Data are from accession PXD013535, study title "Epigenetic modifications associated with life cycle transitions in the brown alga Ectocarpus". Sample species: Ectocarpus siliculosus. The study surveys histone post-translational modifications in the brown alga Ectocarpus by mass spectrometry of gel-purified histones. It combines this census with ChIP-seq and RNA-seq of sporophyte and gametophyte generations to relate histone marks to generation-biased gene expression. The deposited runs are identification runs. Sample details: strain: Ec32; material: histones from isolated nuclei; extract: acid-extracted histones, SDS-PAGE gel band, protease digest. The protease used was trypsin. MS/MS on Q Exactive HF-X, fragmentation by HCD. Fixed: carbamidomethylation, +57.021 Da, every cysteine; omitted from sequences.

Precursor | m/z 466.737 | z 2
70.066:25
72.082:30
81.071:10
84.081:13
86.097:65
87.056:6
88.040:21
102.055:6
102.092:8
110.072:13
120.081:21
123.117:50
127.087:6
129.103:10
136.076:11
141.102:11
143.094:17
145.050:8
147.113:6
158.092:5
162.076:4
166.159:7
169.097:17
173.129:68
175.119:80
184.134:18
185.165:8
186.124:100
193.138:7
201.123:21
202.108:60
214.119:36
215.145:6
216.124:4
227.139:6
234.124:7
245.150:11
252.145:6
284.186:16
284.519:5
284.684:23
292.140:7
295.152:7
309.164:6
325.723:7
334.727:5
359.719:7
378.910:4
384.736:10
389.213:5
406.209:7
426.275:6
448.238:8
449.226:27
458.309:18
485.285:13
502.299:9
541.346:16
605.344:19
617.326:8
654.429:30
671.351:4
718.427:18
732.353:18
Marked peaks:
175.12 → y(1)
173.13 → a(2)
86.10 → imm L/I
72.08 → imm V
88.04 → imm D
201.12 → b(2)
732.35 → y(6)
502.30 → y(4)
617.33 → y(5)
309.16 → y(5)++
158.09 → y(1)-NH3
389.21 → y(3)
Call: SLDDLVDR [near certain, 99%]
PTMs: none; Chemical formula: C38H65N11O16; Calculated mass: 931.4611 Da; Matched intensity: 30%; Cleavages seen: 5 of 7; Species: Ectocarpus siliculosus; Neutral mass: 931.459 Da